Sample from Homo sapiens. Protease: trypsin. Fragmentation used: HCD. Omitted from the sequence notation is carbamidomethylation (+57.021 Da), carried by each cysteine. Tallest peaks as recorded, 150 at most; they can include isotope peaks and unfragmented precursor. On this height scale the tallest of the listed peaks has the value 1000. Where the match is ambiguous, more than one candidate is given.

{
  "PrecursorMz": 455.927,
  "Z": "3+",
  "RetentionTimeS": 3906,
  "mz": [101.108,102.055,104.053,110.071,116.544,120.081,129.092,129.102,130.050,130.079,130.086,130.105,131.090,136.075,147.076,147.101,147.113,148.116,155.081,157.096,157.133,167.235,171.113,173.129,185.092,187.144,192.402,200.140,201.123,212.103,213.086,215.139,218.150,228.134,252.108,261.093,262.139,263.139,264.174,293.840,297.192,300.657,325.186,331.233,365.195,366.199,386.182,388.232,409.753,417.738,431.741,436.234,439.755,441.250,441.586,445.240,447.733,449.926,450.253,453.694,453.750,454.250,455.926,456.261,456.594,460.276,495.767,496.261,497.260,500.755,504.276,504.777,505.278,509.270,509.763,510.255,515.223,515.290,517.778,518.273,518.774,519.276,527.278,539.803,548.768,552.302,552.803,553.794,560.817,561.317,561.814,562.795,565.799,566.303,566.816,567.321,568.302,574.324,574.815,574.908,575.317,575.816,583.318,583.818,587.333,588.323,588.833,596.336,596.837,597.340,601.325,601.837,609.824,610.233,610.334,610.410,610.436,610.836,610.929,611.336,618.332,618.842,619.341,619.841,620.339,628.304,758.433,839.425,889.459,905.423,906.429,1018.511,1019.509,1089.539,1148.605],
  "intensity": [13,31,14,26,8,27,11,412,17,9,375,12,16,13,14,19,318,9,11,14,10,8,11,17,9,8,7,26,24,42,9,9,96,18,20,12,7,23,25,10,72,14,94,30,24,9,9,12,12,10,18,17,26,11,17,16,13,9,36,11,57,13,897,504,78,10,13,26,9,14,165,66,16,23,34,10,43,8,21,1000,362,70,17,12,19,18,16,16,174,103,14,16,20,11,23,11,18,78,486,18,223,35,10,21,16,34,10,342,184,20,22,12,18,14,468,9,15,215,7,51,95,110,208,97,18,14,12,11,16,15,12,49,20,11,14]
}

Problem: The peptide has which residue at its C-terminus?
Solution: The residue is lysine (K).

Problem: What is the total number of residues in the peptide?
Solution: It contains 11 residues.

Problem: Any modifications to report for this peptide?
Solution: None.

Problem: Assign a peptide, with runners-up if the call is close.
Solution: ITRRFTMELAK
Conf.: near certain, 99%

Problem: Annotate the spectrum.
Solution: [(101.108, "K immonium"), (102.055, "E immonium"), (104.053, "M immonium"), (120.081, "F immonium"), (129.102, "y1-H2O"), (130.086, "y1-NH3"), (131.090, "y1-NH3 isotope"), (147.113, "y1"), (148.116, "y1 isotope"), (187.144, "a2"), (200.140, "y2-H2O"), (201.123, "y2-NH3"), (215.139, "b2"), (218.150, "y2"), (264.174, "b4++"), (331.233, "y3"), (388.232, "b6++"), (445.240, "b7-NH3++"), (449.926, "precursor-H2O+++"), (450.253, "precursor-NH3+++"), (453.750, "b7++"), (454.250, "b7++ isotope"), (455.926, "precursor+++"), (456.261, "precursor+++ isotope"), (456.594, "precursor+++ 2nd isotope"), (460.276, "y4"), (509.270, "b8-H2O++"), (509.763, "b8-NH3++"), (518.273, "b8++"), (518.774, "b8++ isotope"), (519.276, "b8++ 2nd isotope"), (574.815, "b9++"), (575.317, "b9++ isotope"), (575.816, "b9++ 2nd isotope"), (601.325, "b10-H2O++"), (610.334, "b10++"), (610.836, "b10++ isotope"), (611.336, "b10++ 2nd isotope"), (618.332, "y10-NH3++"), (758.433, "b6-NH3"), (839.425, "y7"), (1018.511, "b8-NH3"), (1019.509, "b8-NH3 isotope")]

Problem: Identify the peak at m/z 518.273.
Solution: Identity of m/z 518.273: b8++ - the first 8 residues (ITRRFTME), charge 2+.

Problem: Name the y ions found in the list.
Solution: y1, y2, y3, y4 and y7.

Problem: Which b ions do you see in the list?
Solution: b2, b4, b6, b7, b8, b9 and b10.